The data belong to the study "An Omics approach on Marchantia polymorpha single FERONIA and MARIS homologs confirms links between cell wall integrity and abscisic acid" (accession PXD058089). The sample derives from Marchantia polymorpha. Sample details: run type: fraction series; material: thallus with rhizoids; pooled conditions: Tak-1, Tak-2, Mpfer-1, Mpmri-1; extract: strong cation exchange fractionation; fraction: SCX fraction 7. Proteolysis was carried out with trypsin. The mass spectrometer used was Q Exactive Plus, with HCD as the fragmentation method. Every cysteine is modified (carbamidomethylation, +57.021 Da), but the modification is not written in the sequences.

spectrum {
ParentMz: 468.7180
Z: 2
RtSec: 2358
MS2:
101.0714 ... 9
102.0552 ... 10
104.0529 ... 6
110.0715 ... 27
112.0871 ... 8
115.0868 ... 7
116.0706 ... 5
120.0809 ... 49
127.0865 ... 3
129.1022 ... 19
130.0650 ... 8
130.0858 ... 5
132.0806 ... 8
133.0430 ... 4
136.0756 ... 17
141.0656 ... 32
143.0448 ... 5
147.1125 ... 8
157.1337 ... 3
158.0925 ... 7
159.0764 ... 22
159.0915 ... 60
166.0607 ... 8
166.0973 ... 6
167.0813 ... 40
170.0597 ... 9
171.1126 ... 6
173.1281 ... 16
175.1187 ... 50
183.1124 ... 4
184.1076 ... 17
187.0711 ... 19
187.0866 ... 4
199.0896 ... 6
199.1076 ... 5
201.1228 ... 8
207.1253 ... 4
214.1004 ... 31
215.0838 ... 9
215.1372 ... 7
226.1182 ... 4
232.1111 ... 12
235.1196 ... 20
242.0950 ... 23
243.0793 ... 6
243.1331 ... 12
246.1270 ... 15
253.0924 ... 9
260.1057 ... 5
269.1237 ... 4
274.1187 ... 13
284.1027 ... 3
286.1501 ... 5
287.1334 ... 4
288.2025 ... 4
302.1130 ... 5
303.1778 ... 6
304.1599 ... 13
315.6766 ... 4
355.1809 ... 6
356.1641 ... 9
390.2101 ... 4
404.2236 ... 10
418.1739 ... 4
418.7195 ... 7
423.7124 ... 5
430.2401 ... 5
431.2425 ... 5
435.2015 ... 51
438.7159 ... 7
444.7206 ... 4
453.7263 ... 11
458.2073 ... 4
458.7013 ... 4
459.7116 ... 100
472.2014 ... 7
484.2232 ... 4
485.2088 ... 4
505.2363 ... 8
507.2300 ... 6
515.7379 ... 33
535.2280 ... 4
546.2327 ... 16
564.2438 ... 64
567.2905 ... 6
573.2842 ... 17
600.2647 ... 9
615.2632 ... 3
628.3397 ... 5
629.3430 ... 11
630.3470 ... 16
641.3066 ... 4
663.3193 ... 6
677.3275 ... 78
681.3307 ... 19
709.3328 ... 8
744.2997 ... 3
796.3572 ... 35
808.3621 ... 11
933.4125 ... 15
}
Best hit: QMLEMER, probability 0.99
Elemental formula: C37H65N11O13S2
Theoretical neutral mass: 935.4205 Da
Share of listed intensity explained: 37%
Bonds covered: 6 of 6
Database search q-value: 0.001
Order taken from the database: none
Fragment matches:
101.0714	a1
102.0552	immonium E
104.0529	immonium M
112.0871	immonium R-17
158.0925	y1-17
175.1187	y1
232.1111	a2
242.0950	b2-18
243.0793	b2-17
260.1057	b2
286.1501	y2-18
287.1334	y2-17
304.1599	y2
355.1809	b3-18
356.1641	b3-17
418.1739	y3-17
435.2015	y3
459.7116	parent-18^2
484.2232	b4-18
485.2088	b4-17
546.2327	y4-18
564.2438	y4
615.2632	b5-18
677.3275	y5
744.2997	b6-18
808.3621	y6